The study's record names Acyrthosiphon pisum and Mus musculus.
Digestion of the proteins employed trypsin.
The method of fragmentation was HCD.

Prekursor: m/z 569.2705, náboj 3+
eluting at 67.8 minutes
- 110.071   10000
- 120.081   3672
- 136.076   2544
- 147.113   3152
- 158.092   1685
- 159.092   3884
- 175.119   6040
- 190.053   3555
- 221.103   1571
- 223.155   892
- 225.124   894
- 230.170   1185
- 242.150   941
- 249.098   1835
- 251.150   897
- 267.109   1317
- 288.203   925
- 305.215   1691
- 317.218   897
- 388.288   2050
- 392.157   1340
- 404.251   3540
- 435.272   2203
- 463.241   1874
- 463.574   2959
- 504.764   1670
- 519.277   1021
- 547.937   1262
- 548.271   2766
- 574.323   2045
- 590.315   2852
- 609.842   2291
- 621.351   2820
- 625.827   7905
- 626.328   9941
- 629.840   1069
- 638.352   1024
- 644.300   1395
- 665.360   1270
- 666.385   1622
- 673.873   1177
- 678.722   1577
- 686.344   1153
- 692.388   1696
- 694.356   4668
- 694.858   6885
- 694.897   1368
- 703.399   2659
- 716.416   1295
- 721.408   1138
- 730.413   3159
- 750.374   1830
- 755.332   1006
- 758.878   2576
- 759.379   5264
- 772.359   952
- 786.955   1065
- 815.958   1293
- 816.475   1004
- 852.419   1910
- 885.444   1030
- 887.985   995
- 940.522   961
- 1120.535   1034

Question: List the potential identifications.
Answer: [Acetyl]-M[Oxidation]EHLERC[Carbamidomethyl]AWFLR (0.99)

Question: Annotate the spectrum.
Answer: 175.119 y1 +R, 288.203 y2 +L, 435.272 y3 +F, 621.351 y4 +W, 692.388 y5 +A, 852.419 y6 +C[Carbamidomethyl], 504.764 y7²⁺ +R, 625.827 y9²⁺ +LE, 694.356 y10²⁺ +H, 463.241 y10³⁺, 758.878 y11²⁺ +E, 190.053 b1 +[Acetyl]-M[Oxidation], 158.092 y1-NH3, 1120.535 y8-NH3, 392.157 b3-CH4SO, 547.937 p-CH4SO³⁺, 110.071 imm(H), 120.081 imm(F), 159.092 imm(W), 463.574 y10³⁺+i, 626.328 y9²⁺+i, 694.858 y10²⁺+i